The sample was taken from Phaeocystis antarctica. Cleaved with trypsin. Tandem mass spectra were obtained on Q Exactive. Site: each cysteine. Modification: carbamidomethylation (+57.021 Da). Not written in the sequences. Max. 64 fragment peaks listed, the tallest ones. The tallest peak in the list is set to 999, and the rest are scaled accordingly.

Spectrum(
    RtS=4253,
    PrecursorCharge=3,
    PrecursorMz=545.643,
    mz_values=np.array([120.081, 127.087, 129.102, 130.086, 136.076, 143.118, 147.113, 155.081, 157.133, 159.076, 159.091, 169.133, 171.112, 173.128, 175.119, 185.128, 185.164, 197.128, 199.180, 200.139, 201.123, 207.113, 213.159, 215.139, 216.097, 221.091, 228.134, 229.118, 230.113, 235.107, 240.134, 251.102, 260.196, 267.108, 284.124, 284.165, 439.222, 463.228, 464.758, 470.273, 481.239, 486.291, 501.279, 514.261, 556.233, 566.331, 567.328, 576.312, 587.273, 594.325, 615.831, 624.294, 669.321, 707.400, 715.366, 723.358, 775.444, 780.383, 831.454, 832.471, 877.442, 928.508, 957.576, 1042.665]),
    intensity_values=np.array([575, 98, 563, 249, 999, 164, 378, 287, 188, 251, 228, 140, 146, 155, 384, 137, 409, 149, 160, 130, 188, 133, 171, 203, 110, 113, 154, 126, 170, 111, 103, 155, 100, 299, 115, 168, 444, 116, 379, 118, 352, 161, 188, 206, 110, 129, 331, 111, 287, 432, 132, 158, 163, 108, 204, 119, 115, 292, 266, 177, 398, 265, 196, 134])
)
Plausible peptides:
1. HETLLLPGESANLIK - 0.99
Formula: C73H123N19O23
Calculated mass: 1633.9039 Da
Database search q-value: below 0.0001
Source protein: ATPase AAA-type core domain-containing protein (PANT1444_LOCUS8047, A0A7S0EGD0)
Residues: 126-140
Taxon: Phaeocystis antarctica
Peak identities: 129.102 (y1-H2O+); 130.086 (y1-NH3+); 147.113 (y1+); 260.196 (y2+); 267.108 (b2+); 284.124 (int(PGE)); 463.228 (b4-H2O+); 464.758 (y9++); 481.239 (b4+); 556.233 (int(PGESAN)); 566.331 (a5+); 576.312 (b5-H2O+); 594.325 (b5+); 707.400 (b6+); 831.454 (y8+); 928.508 (y9+)